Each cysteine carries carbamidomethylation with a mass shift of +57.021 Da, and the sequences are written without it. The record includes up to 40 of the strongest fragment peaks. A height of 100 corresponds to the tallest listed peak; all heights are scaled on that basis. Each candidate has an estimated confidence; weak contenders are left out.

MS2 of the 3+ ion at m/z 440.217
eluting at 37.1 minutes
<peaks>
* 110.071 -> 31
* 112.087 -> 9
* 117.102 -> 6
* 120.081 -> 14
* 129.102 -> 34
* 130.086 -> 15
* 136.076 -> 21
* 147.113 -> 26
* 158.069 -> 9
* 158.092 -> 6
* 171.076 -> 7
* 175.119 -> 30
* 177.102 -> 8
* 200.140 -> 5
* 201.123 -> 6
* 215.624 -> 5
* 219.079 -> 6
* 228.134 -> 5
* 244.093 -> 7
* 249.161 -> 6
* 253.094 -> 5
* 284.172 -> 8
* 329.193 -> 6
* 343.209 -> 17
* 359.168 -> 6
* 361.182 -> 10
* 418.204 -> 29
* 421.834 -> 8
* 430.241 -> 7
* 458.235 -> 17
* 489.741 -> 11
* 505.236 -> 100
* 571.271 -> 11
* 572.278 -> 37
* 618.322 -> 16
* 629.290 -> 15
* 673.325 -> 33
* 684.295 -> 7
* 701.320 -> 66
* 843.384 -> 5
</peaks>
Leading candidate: DRSVNELSGGER
ID confidence: 99%
PTMs: none
Elemental formula: C51H87N19O22
Share of listed intensity explained: 60%
Cleavages seen: 8 of 11
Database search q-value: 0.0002
Species: Dehalobacter restrictus
Precursor neutral mass: 1317.629 Da
Stretches of unproven order: D1-S3, G10-E11
Explained peaks: 112.087 [imm(R-NH3)] | 158.092 [y(1)-NH3] | 175.119 [y(1)] | 201.123 [internal LS] | 244.093 [internal NE] | 343.209 [internal RSV] | 359.168 [b(3)] | 361.182 [y(3)] | 418.204 [y(4)] | 430.241 [a(4)] | 458.235 [b(4)] | 505.236 [y(5)] | 572.278 [b(5)] | 618.322 [y(6)] | 673.325 [a(6)] | 684.295 [b(6)-NH3] | 701.320 [b(6)]

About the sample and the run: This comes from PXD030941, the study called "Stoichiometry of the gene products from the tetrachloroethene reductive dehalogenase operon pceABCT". Sample organism: Dehalobacter restrictus. Digested with trypsin. Measured on Orbitrap Exploris 480 (HCD).